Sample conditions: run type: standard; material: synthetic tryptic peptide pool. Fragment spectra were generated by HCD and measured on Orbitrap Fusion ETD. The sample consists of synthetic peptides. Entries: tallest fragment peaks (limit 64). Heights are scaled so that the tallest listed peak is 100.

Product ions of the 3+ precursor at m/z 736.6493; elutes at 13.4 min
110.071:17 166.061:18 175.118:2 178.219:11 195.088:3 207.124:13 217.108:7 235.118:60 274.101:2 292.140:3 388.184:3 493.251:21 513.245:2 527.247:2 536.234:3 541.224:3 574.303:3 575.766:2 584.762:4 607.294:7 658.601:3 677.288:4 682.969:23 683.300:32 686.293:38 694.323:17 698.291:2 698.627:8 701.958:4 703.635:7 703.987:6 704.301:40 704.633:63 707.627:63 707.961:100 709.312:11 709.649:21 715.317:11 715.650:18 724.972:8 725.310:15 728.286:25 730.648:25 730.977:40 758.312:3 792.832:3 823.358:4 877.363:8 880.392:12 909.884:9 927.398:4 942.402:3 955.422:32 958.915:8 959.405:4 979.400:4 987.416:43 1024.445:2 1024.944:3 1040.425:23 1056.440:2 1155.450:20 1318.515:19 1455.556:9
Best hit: PHGVSM(ox)KHYDC(cam)GESGNNFR (confidence 98%)
PTMs: oxidation on M6 and carbamidomethylation on C11
Molecular formula: C91H134N30O31S2
Precursor mass error: -0.5 ppm
Matched intensity: 54%
Backbone bonds with an ion: 12 of 18
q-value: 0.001
Precursor neutral mass: 2206.926 Da
Peaks accounted for:
| m/z | ion |
|---|---|
| 175.118 | y1 |
| 607.294 | y5 |
| 694.323 | y6 |
| 823.358 | y7 |
| 880.392 | y8 |
| 1040.425 | y9 |
| 1155.450 | y10 |
| 1318.515 | y11 |
| 1455.556 | y12 |
| 728.286 | y12++ |
| 958.915 | y16++ |
| 987.416 | y17++ |
| 658.601 | y17+++ |
| 704.301 | y18+++ |
| 235.118 | b2 |
| 292.140 | b3 |
| 527.247 | b9++ |
| 584.762 | b10++ |
| 677.288 | y6-NH3 |
| 955.422 | y17-CH4SO++ |
| 217.108 | b2-H2O |
| 575.766 | b10-H2O++ |
| 207.124 | a2 |
| 715.317 | prec-CH4SO+++ |
| 730.648 | prec-H2O+++ |
| 730.977 | prec-NH3+++ |
| 274.101 | int(GES) |
| 110.071 | H immonium |
| 704.633 | y18+++ isotope |
| 715.650 | prec-CH4SO+++ isotope |
| 959.405 | y16++ isotope |